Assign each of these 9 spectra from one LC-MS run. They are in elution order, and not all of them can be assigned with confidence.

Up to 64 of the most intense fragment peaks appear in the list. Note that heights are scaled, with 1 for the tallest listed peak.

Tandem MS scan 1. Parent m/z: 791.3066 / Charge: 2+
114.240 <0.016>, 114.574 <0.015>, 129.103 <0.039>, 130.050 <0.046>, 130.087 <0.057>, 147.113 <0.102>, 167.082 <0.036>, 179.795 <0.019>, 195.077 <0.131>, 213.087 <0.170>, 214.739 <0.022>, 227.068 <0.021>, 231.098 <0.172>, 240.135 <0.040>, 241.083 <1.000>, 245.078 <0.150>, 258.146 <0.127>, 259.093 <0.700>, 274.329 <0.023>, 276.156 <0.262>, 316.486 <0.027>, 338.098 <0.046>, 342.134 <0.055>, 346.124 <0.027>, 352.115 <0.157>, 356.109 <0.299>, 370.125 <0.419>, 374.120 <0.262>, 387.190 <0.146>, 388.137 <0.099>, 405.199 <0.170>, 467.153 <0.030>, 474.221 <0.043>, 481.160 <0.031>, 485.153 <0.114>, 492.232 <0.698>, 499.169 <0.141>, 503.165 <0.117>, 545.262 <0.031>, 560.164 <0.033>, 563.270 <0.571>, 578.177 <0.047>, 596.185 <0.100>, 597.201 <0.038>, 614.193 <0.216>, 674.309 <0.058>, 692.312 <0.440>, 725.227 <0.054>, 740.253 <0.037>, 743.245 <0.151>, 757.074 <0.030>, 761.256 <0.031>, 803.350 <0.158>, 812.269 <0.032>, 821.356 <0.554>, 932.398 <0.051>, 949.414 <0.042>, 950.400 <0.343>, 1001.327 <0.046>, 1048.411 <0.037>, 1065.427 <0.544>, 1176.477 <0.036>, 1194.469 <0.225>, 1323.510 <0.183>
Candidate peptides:
- EEEEDEQ(+0.98)EASEEK (confidence 90%)
Formula: C61H92N14O35
Identified fragments:
129.103 → y(1)-H2O
130.087 → y(1)-NH3
147.113 → y(1)
227.068 → int. ED-H2O
231.098 → a(2)
241.083 → b(2)-H2O
245.078 → int. ED
258.146 → y(2)-H2O
259.093 → b(2)
276.156 → y(2)
346.124 → int. SEE
356.109 → int. EED-H2O
370.125 → b(3)-H2O
374.120 → int. EED
387.190 → y(3)-H2O
388.137 → b(3)
405.199 → y(3)
474.221 → y(4)-H2O
492.232 → y(4)
499.169 → b(4)-H2O
503.165 → int. EEED
545.262 → y(5)-H2O
563.270 → y(5)
614.193 → b(5)-H2O
692.312 → y(6)
743.245 → b(6)-H2O
761.256 → b(6)
803.350 → y(7)-H2O
821.356 → y(7)
950.400 → y(8)
1001.327 → b(8)-H2O
1065.427 → y(9)
1194.469 → y(10)
1323.510 → y(11)

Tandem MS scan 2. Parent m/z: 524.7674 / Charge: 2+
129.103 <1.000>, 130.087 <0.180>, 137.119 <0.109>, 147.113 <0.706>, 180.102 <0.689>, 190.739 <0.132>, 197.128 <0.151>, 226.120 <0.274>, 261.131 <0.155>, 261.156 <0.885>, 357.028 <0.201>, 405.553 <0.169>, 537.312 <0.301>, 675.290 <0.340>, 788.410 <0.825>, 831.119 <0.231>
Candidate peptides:
- LM(+15.99)NHYINK (confidence 99%)
Formula: C46H73N13O13S
Identified fragments:
129.103 → y(1)-H2O
130.087 → y(1)-NH3
147.113 → y(1)
197.128 → b(2)-CH4SO
261.131 → b(2)
261.156 → y(2)
537.312 → y(4)
675.290 → b(5)
788.410 → y(6)

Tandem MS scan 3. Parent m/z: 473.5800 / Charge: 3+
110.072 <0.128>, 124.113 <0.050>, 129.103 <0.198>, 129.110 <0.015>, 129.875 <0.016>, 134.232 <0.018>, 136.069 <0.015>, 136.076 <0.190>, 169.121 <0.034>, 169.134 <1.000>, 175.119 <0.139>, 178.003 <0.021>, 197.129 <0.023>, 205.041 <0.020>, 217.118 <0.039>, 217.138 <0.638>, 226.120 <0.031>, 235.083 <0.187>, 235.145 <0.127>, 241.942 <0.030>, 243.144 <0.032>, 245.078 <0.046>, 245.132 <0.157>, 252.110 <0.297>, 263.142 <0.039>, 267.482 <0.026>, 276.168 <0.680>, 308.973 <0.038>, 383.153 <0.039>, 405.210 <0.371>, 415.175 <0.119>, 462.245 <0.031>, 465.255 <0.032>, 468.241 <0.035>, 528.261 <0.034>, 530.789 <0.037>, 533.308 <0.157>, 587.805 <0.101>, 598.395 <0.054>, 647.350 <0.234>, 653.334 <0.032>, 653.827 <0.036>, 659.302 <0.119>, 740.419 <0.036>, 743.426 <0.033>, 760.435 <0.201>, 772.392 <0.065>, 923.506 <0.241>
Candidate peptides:
- LMNHYINKETR (confidence 99%)
Formula: C61H99N19O18S
Identified fragments:
110.072 → H immonium
136.076 → Y immonium
175.119 → y(1)
217.138 → a(2)
243.144 → int. NK
245.132 → b(2)
252.110 → int. NH
276.168 → y(2)
383.153 → int. MNH
405.210 → y(3)
415.175 → int. NHY
462.245 → y(7)++
528.261 → int. NHYI
530.789 → y(8)++
533.308 → y(4)
587.805 → y(9)++
647.350 → y(5)
653.334 → y(10)++
659.302 → b(5)
760.435 → y(6)
772.392 → b(6)
923.506 → y(7)

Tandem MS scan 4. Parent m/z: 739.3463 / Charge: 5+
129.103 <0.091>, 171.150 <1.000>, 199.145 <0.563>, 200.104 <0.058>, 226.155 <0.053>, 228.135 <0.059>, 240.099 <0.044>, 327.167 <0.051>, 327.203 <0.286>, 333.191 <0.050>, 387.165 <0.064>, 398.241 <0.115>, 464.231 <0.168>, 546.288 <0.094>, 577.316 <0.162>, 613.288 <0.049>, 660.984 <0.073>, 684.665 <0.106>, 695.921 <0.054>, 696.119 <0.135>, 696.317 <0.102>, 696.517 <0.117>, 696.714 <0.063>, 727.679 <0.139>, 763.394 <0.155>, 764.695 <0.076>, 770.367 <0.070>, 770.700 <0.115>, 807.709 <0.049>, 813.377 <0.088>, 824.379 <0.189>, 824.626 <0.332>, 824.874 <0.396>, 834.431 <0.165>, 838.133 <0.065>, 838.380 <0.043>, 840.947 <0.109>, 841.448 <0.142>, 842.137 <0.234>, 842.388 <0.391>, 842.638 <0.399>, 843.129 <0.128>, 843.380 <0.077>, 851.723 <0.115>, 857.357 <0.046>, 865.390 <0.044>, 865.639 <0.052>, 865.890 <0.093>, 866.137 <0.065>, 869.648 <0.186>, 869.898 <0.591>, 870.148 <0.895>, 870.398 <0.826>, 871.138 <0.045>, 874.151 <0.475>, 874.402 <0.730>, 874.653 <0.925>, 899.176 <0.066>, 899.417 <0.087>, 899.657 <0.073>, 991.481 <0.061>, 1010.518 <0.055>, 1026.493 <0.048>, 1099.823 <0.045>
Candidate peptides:
- VVQAPKEEEEDEQEASEEKASEEEKAWLMASR picked at isotope +1 (confidence 90%)
Formula: C154H243N41O62S
Identified fragments:
171.150 → a(2)
199.145 → b(2)
327.203 → b(3)
333.191 → y(3)
398.241 → b(4)
464.231 → y(4)
546.288 → y(9)++
577.316 → y(5)
613.288 → int. PKEEE
660.984 → y(17)+++
684.665 → y(18)+++
727.679 → y(19)+++
763.394 → y(6)
770.367 → y(20)+++
770.700 → y(20)+++ M+1
813.377 → y(21)+++
834.431 → y(7)
851.723 → y(22)+++
1010.518 → b(9)
1026.493 → y(18)++

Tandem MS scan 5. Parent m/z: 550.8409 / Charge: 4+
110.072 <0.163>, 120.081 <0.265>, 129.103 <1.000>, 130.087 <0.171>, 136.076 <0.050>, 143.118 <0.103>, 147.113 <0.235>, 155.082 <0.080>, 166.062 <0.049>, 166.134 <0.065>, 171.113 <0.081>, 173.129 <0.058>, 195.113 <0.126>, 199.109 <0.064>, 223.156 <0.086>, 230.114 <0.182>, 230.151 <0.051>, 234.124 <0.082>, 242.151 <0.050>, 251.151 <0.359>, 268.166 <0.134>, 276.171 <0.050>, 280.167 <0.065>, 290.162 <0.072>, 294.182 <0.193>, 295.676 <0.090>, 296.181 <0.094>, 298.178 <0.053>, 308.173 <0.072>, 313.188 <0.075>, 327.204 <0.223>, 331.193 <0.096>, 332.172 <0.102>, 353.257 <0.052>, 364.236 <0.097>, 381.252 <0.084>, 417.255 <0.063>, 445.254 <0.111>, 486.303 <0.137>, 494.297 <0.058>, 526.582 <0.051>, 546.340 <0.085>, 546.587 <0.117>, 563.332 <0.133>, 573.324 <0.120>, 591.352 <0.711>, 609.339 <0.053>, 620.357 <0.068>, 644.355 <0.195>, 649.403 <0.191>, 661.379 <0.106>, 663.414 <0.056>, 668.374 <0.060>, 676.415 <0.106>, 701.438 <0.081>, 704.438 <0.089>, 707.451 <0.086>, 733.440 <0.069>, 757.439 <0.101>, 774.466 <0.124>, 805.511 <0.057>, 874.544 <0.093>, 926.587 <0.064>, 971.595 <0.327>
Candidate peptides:
- (+42.01)-GLHLQALKPTKPGLLPSLFK (confidence 80%)
- GLHLQALK(+42.01)PTKPGLLPSLFK (confidence 5%)
The fragments leave the site open.
Identified fragments under the best match:
110.072 → H immonium
120.081 → F immonium
129.103 → y(1)-H2O
130.087 → y(1)-NH3
143.118 → int. GL-CO
147.113 → y(1)
155.082 → int. PG
171.113 → int. GL
195.113 → b(2)-H2O
199.109 → int. PT
223.156 → int. LH-CO
230.151 → int. TK
242.151 → int. LQ
251.151 → int. LH
268.166 → int. PGL
276.171 → y(2)-H2O
280.167 → int. LPS-H2O
294.182 → y(2)
296.181 → y(5)++
298.178 → int. LPS
313.188 → int. LQA
327.204 → int. KPT
332.172 → b(3)-H2O
364.236 → int. LHL
381.252 → int. PGLL
445.254 → b(4)-H2O
486.303 → y(9)++
494.297 → y(4)
546.340 → precursor-H2O++++
546.587 → precursor-NH3++++
573.324 → b(5)-H2O
591.352 → y(5)
644.355 → b(6)-H2O
649.403 → y(12)++
663.414 → y(18)+++
704.438 → y(6)
757.439 → b(7)-H2O
805.511 → y(15)++
874.544 → y(8)
971.595 → y(9)

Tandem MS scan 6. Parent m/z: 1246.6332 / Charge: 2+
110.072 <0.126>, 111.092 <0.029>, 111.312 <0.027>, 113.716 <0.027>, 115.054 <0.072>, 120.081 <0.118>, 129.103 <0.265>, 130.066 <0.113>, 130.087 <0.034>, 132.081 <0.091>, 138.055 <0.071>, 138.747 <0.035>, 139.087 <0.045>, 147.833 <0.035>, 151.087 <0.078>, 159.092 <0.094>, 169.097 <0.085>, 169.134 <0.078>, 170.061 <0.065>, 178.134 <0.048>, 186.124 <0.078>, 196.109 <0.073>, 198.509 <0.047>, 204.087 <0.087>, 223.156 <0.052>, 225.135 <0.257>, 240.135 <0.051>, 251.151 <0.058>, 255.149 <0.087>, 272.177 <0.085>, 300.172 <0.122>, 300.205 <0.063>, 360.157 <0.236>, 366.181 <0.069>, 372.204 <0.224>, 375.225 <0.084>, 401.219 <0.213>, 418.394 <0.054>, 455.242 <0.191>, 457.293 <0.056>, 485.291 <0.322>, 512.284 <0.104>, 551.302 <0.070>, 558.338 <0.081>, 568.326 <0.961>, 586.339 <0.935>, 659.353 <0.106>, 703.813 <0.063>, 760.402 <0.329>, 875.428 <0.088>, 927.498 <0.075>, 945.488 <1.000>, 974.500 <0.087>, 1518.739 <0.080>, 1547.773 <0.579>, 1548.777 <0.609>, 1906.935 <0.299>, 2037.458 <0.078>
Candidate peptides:
- GKWLTPFDPVFTEVDTFHLDK (confidence 99%)
Formula: C119H170N26O33
Identified fragments:
110.072 → H immonium
120.081 → F immonium
129.103 → y(1)-H2O
130.087 → y(1)-NH3
159.092 → W immonium
169.097 → b(2)-NH3
186.124 → b(2)
223.156 → int. HL-CO
251.151 → int. HL
272.177 → int. WL-CO
300.172 → int. WL
360.157 → int. PFD
366.181 → int. HLD
372.204 → b(3)
375.225 → y(3)
401.219 → int. WLT
457.293 → a(4)
485.291 → b(4)
512.284 → y(4)
558.338 → a(5)
568.326 → b(5)-H2O
586.339 → b(5)
659.353 → y(5)
760.402 → y(6)
875.428 → y(7)
945.488 → b(8)
974.500 → y(8)
1547.773 → y(13)
1548.777 → y(13) M+1
1906.935 → y(16)

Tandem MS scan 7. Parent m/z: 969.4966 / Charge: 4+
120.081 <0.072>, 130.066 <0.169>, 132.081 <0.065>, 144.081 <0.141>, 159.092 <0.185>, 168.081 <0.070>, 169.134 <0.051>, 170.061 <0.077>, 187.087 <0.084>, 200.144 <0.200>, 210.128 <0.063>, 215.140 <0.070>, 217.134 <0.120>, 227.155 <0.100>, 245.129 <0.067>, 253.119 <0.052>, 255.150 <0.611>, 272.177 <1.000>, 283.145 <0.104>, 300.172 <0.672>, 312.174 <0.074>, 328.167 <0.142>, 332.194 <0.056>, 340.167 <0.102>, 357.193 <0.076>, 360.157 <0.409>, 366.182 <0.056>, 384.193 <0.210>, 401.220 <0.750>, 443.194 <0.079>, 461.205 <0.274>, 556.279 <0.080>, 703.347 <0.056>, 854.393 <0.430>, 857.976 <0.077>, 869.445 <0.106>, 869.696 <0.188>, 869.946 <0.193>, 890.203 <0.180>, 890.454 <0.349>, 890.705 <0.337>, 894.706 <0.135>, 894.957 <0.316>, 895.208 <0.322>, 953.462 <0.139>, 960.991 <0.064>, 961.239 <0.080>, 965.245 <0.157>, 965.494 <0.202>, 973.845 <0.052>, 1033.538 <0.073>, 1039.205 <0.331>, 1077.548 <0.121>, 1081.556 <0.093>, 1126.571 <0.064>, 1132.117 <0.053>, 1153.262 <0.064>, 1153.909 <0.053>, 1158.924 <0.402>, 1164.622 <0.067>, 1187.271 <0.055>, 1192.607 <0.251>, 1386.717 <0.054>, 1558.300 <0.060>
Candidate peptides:
- WLTPFDPVFTEVDTFHLDKYKTIKVPMMYGAGK (confidence 90%)
Formula: C184H272N40O48S2
Identified fragments:
120.081 → F immonium
159.092 → W immonium
215.140 → int. LT
217.134 → int. PF-CO
245.129 → int. PF
272.177 → a(2)
300.172 → b(2)
332.194 → y(4)
360.157 → int. PFD
401.220 → b(3)
461.205 → int. TPFD
556.279 → int. PFDPV
703.347 → int. PFDPVF
854.393 → y(8)
857.976 → y(15)++
869.445 → y(30)++++
869.696 → y(30)++++ M+1
869.946 → y(30)++++ M+2
894.706 → y(31)++++
894.957 → y(31)++++ M+1
895.208 → y(31)++++ M+2
953.462 → y(9)
965.245 → precursor-NH3++++
965.494 → precursor-NH3++++ M+1
1039.205 → y(27)+++
1077.548 → y(28)+++
1081.556 → y(10)
1126.571 → y(29)+++
1158.924 → y(30)+++
1164.622 → y(20)++
1192.607 → y(31)+++
1386.717 → y(24)++
1558.300 → y(27)++

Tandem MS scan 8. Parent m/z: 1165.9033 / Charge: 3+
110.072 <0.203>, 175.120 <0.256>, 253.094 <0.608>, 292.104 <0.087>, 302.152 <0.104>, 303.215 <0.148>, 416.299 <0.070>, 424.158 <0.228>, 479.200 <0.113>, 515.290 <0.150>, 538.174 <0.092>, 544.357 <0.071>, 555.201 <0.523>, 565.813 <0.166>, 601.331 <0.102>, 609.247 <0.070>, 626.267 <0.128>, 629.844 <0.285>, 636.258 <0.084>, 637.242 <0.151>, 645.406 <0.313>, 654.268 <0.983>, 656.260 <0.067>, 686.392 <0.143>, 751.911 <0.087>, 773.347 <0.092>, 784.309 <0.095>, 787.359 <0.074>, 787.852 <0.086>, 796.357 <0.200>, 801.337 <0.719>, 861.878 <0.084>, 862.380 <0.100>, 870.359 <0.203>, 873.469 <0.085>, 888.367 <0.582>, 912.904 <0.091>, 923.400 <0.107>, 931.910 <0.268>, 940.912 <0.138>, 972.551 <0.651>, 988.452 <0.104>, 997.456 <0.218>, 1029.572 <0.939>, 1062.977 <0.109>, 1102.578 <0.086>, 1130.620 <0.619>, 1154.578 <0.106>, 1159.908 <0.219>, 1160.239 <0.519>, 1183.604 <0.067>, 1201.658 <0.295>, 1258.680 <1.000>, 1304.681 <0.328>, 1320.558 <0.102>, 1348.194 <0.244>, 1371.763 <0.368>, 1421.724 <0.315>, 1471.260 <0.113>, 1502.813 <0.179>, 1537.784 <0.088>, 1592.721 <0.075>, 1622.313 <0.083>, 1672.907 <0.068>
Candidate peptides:
- HDGNMVFSPFGMSLAMTGLMLGATGPTETQIKR (confidence 99%)
Formula: C151H243N41O46S4
Identified fragments:
110.072 → H immonium
175.120 → y(1)
253.094 → b(2)
292.104 → b(3)-H2O
302.152 → int. PFG
303.215 → y(2)
416.299 → y(3)
424.158 → b(4)
515.290 → y(9)++
538.174 → b(5)-NH3
544.357 → y(4)
555.201 → b(5)
565.813 → y(10)++
601.331 → y(11)++
629.844 → y(12)++
636.258 → b(6)-H2O
637.242 → b(6)-NH3
645.406 → y(5)
654.268 → b(6)
686.392 → y(13)++
751.911 → y(14)++
773.347 → a(7)
784.309 → b(7)-NH3
787.359 → b(15)-H2O++
787.852 → b(15)-NH3++
796.357 → b(15)++
801.337 → b(7)
861.878 → b(16)++
862.380 → b(16)++ M+1
870.359 → b(8)-H2O
888.367 → b(8)
931.910 → b(18)-H2O++
940.912 → b(18)++
972.551 → y(8)
988.452 → b(19)-H2O++
997.456 → b(19)++
1029.572 → y(9)
1062.977 → b(20)++
1130.620 → y(10)
1159.908 → precursor-H2O+++
1160.239 → precursor-NH3+++
1201.658 → y(11)
1258.680 → y(12)
1304.681 → y(25)++
1320.558 → b(12)
1348.194 → y(26)++
1371.763 → y(13)
1421.724 → y(27)++
1471.260 → y(28)++
1502.813 → y(14)
1622.313 → y(31)++
1672.907 → y(16)

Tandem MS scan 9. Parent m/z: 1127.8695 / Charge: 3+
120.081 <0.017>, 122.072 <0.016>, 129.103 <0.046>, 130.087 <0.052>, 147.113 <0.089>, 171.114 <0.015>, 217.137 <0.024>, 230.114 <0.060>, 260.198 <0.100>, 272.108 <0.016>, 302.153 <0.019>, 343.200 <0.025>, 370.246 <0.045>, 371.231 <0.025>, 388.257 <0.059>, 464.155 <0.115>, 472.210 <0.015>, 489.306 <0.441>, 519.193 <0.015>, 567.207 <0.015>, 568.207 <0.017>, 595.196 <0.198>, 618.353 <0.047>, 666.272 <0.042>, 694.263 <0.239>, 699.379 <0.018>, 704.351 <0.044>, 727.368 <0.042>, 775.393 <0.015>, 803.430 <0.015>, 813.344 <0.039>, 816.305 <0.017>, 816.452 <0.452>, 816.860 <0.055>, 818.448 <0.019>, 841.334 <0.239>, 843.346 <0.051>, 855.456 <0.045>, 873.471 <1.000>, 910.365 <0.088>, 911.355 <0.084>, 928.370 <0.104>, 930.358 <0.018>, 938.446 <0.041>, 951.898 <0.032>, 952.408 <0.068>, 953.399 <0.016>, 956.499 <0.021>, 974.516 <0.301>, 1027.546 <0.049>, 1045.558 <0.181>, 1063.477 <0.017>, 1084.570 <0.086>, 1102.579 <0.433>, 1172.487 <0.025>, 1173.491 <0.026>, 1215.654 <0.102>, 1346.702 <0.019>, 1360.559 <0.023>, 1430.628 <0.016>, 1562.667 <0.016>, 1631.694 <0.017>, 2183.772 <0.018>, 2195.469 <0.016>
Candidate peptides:
- (+42.01)-HDGNMVFSPFGMSLAMTGLMLGATGPTETQIK (confidence 90%)
Formula: C147H233N37O46S4
Identified fragments:
120.081 → F immonium
129.103 → y(1)-H2O
130.087 → y(1)-NH3
147.113 → y(1)
171.114 → int. GL
230.114 → int. TQ
260.198 → y(2)
302.153 → int. PFG
343.200 → int. TQI
370.246 → y(3)-H2O
371.231 → y(3)-NH3
388.257 → y(3)
489.306 → y(4)
618.353 → y(5)
816.452 → y(7)
843.346 → b(7)
855.456 → y(8)-H2O
873.471 → y(8)
953.399 → b(18)-NH3++
974.516 → y(9)
1027.546 → y(10)-H2O
1045.558 → y(10)
1084.570 → y(11)-H2O
1102.579 → y(11)
1215.654 → y(12)
1346.702 → y(13)

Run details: Source organism: Homo sapiens. Protease: trypsin. The peptide ions were fragmented by HCD.